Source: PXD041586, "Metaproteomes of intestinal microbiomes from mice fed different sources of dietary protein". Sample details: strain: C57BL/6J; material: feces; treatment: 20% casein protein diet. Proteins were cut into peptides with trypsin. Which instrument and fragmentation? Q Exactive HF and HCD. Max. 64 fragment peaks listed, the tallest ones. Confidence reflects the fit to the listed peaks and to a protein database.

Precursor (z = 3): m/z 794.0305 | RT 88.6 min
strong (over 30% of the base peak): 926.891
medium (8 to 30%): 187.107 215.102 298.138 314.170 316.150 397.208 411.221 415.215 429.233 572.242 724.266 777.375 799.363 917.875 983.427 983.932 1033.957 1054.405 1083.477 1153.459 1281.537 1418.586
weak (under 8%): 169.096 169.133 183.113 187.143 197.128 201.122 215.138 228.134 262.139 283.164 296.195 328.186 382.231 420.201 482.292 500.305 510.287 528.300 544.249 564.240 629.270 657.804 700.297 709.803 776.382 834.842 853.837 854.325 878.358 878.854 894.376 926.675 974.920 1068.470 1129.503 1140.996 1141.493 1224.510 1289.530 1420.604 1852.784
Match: VDVTLPSSYHGAVC[+57.0215]GLC[+57.0215]GNMDK
Posterior probability: 99%
Runners-up: none in contention
Mods: carbamidomethylation on C14 and carbamidomethylation on C17
Molecular formula: C99H158N28O34S3
Mass error: +1.7 ppm
Intensity explained: 78%
Bonds covered: 16 of 21
Source protein: Mucin-2 (Fcgbp, E9Q9C6)
Measured neutral mass: 2379.070 Da
Order not fixed by the main ion series: S8-Y9, G15-L16, G18-M20, D21-K22
Ion assignments: 183.113 internal VT-H2O; 187.107 a2; 187.143 internal TL-CO; 197.128 internal TL-H2O; 201.122 internal VT; 215.102 b2; 215.138 internal TL; 228.134 internal GAV; 262.139 y2; 298.138 internal DVT-H2O; 314.170 b3; 316.150 internal DVT; 397.208 b4-H2O; 415.215 b4; 429.233 internal DVTL; 500.305 a5; 510.287 b5-H2O; 528.300 b5; 564.240 y5; 572.242 internal PSSYH; 709.803 y13^2; 724.266 y6; 834.842 y15^2; 878.358 y16^2; 878.854 y16^2 M+1; 894.376 y8; 917.875 y17-H2O^2; 926.891 y17^2; 974.920 y18-NH3^2; 983.427 y18^2; 983.932 y18^2 M+1; 1033.957 y19^2; 1054.405 y9; 1083.477 y20^2; 1140.996 y21^2; 1141.493 y21^2 M+1; 1153.459 y10; 1224.510 y11; 1281.537 y12; 1418.586 y13; 1852.784 y17